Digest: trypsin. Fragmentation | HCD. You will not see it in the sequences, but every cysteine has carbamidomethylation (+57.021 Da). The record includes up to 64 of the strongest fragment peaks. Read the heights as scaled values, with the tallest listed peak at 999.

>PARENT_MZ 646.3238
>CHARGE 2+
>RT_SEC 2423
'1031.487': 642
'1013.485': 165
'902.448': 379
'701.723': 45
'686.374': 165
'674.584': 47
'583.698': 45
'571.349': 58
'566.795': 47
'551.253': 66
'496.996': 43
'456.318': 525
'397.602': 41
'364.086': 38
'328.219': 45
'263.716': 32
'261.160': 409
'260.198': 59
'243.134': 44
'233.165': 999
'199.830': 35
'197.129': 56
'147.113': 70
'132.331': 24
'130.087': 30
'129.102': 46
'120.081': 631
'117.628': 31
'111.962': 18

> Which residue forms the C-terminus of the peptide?
Residue: lysine (K).

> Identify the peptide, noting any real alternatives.
FLESEDDPVIK - confident

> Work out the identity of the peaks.
y_1 147.113; y_2 260.198; y_4 456.318; y_5 571.349; y_6 686.374; y_8 902.448; y_9 1031.487; b_2 261.160; y_1-H2O 129.102; y_1-NH3 130.087; y_9-H2O 1013.485; a_2 233.165; internal PV 197.129; internal LE 243.134; imm. F 120.081

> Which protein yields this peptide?
Cyclin-dependent kinase-like 1 (CDKL1, Q00532), residues 35 to 45.